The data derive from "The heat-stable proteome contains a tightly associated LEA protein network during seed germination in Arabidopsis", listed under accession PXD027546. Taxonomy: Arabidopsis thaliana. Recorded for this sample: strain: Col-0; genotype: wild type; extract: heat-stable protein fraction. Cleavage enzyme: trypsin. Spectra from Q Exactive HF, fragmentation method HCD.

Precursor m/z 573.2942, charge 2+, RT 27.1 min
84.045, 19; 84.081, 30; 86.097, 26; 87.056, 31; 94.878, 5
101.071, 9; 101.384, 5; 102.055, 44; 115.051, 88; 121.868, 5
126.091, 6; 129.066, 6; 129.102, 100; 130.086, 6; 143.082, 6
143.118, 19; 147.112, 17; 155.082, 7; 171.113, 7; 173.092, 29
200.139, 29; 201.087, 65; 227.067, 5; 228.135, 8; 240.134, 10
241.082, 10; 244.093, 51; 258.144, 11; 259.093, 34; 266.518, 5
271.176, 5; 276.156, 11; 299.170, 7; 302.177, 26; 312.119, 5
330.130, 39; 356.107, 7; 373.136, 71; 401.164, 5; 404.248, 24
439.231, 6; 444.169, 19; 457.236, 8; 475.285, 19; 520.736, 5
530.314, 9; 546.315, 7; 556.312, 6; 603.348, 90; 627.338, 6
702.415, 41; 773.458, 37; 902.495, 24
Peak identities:
y1+ +K: 147.112
y2+ +E: 276.156
y3+ +K: 404.248
y4+ +A: 475.285
y5+ +A: 546.315
y6+ +G: 603.348
y6++: 302.177
y7+ +V: 702.415
y8+ +A: 773.458
y9+ +E: 902.495
b1+ +[Carbamyl]-A: 115.051
b2+ +E: 244.093
b3+ +E: 373.136
b4+ +A: 444.169
y1-H2O+: 129.102
y1-NH3+: 130.086
y2-H2O+: 258.144
a1+: 87.056
internal-GA-CO: 101.071
internal-GA: 129.066
internal-AA: 143.082
internal-AV-CO: 143.118
internal-AV: 171.113
internal-EA-CO: 173.092
internal-AK: 200.139
internal-EA: 201.087
internal-AVG: 228.135
internal-EE-H2O: 241.082
internal-EE: 259.093
internal-AAK: 271.176
internal-AVGA: 299.170
internal-EEA-H2O: 312.119
internal-EEA: 330.130
Imm-E-H2O: 84.045
Imm-K-NH3: 84.081
Imm-E: 102.055
Matches:
#1 [Carbamyl]-AEEAVGAAKEK, probable
PTMs: carbamylation on the N-terminus | Theoretical neutral mass: 1144.5724 Da | Precursor error: +1.2 ppm | Intensity explained: 89% | Bonds covered: 10 of 10 | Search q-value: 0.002